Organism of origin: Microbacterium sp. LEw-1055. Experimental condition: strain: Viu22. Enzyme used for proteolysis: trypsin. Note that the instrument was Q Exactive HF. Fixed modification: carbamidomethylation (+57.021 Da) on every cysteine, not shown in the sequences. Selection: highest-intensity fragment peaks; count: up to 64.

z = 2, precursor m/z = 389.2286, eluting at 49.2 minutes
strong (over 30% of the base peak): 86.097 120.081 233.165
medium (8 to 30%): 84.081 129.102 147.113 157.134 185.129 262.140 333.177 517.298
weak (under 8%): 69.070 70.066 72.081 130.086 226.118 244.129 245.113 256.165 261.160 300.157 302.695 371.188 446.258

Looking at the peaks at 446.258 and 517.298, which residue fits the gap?
The gap amounts to 71.040; the matching residue is alanine (A) at residue mass 71.037.

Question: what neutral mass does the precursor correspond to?
The expression (m/z − 1.00728) × 2 evaluates to 776.443 Da.

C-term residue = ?
The residue is lysine (K).

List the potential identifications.
FIALADK, confident

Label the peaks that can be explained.
84.081: Imm-K-NH3, 86.097: Imm-L/I, 120.081: Imm-F, 129.102: y1-H2O, 130.086: y1-NH3, 147.113: y1, 157.134: IA-CO internal, 185.129: IA internal, 233.165: a2, 244.129: y2-H2O, 245.113: y2-NH3, 256.165: ALA internal, 261.160: b2, 262.140: y2, 300.157: LAD internal, 333.177: y3, 446.258: y4, 517.298: y5

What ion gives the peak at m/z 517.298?
m/z 517.298 = y5; the last 5 residues (ALADK), charge 1+.